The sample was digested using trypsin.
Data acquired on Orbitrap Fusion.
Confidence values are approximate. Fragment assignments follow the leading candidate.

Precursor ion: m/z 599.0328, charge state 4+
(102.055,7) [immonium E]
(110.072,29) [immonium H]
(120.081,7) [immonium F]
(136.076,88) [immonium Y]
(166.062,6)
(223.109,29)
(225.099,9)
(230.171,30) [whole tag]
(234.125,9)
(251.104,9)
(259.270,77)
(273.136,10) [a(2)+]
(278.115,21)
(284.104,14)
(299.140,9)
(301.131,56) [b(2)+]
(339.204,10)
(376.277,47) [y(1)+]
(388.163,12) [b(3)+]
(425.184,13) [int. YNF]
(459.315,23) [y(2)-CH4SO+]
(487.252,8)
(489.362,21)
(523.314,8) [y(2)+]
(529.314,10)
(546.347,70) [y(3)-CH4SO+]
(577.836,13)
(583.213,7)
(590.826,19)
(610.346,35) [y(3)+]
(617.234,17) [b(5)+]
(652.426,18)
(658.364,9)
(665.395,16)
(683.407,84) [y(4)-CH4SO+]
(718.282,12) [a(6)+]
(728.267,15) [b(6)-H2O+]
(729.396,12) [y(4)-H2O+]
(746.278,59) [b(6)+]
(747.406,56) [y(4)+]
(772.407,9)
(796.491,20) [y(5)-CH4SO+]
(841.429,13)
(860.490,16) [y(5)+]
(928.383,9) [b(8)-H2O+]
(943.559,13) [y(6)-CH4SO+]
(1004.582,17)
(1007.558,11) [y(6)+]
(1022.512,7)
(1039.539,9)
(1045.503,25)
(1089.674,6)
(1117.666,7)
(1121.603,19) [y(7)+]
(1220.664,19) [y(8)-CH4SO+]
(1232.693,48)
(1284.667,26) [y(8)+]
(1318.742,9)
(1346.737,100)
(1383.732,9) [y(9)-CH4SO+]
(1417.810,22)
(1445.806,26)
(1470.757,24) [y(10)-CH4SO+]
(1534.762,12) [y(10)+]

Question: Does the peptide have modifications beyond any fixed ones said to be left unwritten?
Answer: Yes, it is modified: oxidation on M16 and a TMT 6/10/11-plex tag on K17.

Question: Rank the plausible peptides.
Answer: YHSNDEISYYNFLHSM[+15.9949]K[+229.1629]
P(correct): 99%

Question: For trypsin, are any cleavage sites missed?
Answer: No.

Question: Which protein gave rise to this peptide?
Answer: Spore outer coat protein B (cotB, I1ZIP5), residues 8 to 24 (other genes whose proteins hold it: 1).